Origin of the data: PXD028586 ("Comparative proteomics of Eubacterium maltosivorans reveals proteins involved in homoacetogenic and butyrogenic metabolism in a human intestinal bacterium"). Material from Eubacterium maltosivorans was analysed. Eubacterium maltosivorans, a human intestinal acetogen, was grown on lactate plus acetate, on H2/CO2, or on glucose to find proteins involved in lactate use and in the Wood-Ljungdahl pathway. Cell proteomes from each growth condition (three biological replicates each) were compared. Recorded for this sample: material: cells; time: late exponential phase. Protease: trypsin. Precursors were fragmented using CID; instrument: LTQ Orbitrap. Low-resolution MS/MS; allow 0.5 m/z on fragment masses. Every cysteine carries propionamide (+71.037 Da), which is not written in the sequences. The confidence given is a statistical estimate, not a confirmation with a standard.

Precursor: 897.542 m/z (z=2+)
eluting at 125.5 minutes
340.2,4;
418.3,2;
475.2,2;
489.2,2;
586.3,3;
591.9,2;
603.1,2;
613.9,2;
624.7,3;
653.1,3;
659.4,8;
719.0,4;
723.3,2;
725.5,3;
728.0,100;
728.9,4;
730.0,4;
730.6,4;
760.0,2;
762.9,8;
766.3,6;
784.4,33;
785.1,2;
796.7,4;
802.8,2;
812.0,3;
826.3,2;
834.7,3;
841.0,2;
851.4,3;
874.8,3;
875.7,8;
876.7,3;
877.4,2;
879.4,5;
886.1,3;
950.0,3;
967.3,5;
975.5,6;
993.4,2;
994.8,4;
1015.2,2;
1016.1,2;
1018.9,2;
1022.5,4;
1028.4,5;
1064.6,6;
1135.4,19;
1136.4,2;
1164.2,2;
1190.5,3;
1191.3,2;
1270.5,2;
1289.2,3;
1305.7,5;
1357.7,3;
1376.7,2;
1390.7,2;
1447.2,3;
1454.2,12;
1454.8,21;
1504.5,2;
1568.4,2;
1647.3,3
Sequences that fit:
1. IIIPSEIQGLAGLAASLK (99%)
Modified residues: none
Molecular formula: C82H144N20O24
Monoisotopic mass: 1793.0662 Da
Share of listed intensity explained: 59%
Backbone bonds with an ion: 8 of 17
Protein: SPFH/Band 7/PHB domain protein (CPZ25_005320, A0A4P9C5X0)
Residues: 284-301
Protein's organism: Eubacterium maltosivorans
Order not fixed by the main ion series: S5-I7, Q8-L10, G12-L13, A15-K18
Ions assigned: 340.2 = b3+ | 418.3 = y4+ | 489.2 = y5+ | 659.4 = y7+ | 728.0 = y15++ | 766.3 = b7+ | 784.4 = y16++ | 877.4 = b8-NH3+ | 1028.4 = y11+ | 1064.6 = b10+ | 1135.4 = b11+ | 1136.4 = b11+ isotope | 1305.7 = b13+ | 1357.7 = y14+ | 1376.7 = b14+ | 1454.8 = y15+